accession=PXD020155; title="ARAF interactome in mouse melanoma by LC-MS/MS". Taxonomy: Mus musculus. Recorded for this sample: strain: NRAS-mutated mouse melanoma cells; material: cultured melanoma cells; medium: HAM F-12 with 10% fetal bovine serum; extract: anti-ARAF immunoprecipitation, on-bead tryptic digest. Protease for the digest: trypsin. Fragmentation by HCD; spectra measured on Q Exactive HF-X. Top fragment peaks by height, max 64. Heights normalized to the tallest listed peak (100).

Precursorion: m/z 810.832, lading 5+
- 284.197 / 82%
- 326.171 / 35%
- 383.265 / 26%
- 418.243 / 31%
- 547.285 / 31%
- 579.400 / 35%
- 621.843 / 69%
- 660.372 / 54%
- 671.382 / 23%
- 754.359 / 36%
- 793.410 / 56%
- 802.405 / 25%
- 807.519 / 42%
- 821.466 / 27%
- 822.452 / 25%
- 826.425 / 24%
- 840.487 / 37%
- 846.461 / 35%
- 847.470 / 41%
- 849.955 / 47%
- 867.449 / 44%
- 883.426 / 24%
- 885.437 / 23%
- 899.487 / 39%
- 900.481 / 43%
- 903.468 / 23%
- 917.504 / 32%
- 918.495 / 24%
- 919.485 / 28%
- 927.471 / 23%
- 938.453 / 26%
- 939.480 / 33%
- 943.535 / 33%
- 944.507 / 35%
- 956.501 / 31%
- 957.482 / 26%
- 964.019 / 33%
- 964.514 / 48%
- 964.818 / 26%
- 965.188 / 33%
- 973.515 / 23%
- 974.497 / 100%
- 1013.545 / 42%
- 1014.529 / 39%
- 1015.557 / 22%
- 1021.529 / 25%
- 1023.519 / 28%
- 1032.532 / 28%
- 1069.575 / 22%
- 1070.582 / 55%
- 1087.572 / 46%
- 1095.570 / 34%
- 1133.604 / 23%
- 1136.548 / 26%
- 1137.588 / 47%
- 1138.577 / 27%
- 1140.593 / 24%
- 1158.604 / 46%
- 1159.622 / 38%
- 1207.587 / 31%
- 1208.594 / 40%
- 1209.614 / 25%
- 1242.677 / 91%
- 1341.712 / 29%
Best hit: KTVTAWDTAIAPLDGEELIVEVLEDVPLTMHNFVRK
Certainty: 90%
Modifications: none
Formula: C183H293N45O56S
Monoisotopic mass: 4049.1184 Da
Intensity explained: 42%
Backbone bonds with an ion: 15 of 35
Source protein: Serine/threonine-protein kinase A-Raf (Araf, P04627)
Organism: Mus musculus
Precursor neutral mass: 4049.124 Da
Order not fixed by the main ion series: K1-D7, P12-L13, D14-L18, E24-D25, P27-L28, T29-K36
Matched peaks: 326.171 internal PLD | 621.843 y10++ | 671.382 y11++ | 793.410 y13++ | 802.405 b7 | 826.425 b16-H2O++ | 849.955 y14++ | 885.437 b8-H2O | 899.487 y15++ | 903.468 b8 | 956.501 b18++ | 957.482 b9-NH3 | 964.019 y16++ | 964.514 y16++ 13C | 974.497 b9 | 1013.545 y17++ | 1014.529 y8-H2O | 1032.532 y8 | 1069.575 b10-H2O | 1087.572 b10 | 1140.593 b11-H2O | 1158.604 b11 | 1242.677 y10 | 1341.712 y23++